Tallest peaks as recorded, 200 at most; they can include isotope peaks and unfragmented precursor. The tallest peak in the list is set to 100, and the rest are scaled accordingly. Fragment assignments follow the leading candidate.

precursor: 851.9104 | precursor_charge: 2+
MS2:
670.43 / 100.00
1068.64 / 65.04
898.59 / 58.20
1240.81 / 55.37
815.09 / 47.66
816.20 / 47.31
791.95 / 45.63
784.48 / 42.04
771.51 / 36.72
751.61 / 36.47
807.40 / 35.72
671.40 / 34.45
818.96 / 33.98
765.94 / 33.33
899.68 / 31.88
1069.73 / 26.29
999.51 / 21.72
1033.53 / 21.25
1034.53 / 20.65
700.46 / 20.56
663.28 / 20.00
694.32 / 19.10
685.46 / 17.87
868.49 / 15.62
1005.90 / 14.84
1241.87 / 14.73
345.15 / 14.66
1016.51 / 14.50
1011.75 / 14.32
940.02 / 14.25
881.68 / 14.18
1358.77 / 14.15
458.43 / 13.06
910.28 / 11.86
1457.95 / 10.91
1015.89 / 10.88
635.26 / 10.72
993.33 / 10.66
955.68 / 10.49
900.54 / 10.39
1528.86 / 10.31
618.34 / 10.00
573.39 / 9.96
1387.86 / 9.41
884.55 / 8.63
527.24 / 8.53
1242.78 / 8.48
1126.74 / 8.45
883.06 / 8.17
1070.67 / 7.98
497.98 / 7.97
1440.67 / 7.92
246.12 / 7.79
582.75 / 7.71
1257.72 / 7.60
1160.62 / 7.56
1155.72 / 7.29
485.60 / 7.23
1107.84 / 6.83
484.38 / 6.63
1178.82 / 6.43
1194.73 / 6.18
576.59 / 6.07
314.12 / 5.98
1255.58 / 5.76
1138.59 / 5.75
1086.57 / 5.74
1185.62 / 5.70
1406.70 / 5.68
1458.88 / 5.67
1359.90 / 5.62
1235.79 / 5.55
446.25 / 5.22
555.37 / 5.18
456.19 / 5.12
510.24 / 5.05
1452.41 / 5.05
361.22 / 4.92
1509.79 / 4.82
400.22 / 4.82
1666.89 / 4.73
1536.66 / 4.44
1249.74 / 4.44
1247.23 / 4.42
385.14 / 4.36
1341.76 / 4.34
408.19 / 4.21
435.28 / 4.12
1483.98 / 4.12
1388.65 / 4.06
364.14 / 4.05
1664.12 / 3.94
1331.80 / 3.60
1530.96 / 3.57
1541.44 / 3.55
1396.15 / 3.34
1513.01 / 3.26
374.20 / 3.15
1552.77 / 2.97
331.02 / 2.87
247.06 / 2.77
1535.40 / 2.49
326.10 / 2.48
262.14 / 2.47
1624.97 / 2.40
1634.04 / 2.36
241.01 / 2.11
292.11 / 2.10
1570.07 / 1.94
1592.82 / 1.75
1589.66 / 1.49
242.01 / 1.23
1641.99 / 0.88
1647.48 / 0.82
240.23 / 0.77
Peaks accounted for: 246.12 -> y2+, 345.15 -> y3+, 435.28 -> a4+, 446.25 -> b4-NH3+, 458.43 -> y4+, 555.37 -> y5-H2O+, 573.39 -> y5+, 618.34 -> b5-NH3+, 635.26 -> b5+, 670.43 -> y6+, 671.40 -> y6+ isotope, 685.46 -> y12-H2O++, 694.32 -> y12++, 751.61 -> y13++, 784.48 -> y7+, 898.59 -> y8+, 899.68 -> y8+ isotope, 1011.75 -> y9+, 1016.51 -> b9-NH3+, 1033.53 -> b9+, 1068.64 -> y10+, 1069.73 -> y10+ isotope, 1240.81 -> y11+, 1241.87 -> y11+ isotope, 1358.77 -> b12+, 1359.90 -> b12+ isotope, 1387.86 -> y12+, 1440.67 -> b13-NH3+, 1528.86 -> b14+
Peptide candidates: {"SNNFD[Carbamidomethyl]GLNNPDIVAR": "good, 90%"}
Mods: carbamidomethylation on D5
Formula: C71H111N23O26
Matched intensity: 46%
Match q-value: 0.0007
Observed mass: 1701.806 Da
Residues the ladder does not order: S1-N2

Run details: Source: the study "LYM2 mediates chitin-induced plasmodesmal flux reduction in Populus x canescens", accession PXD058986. The sample comes from Populus tremula x Populus alba. The sample: strain: INRA 717-1B4; material: leaf; extract: chitin bead affinity pull-down, SDS-PAGE gel slice in-gel tryptic digest. Digestion was done with trypsin. What were the spectra measured on? LTQ Orbitrap Velos. Low-resolution MS/MS; allow 0.5 m/z on fragment masses.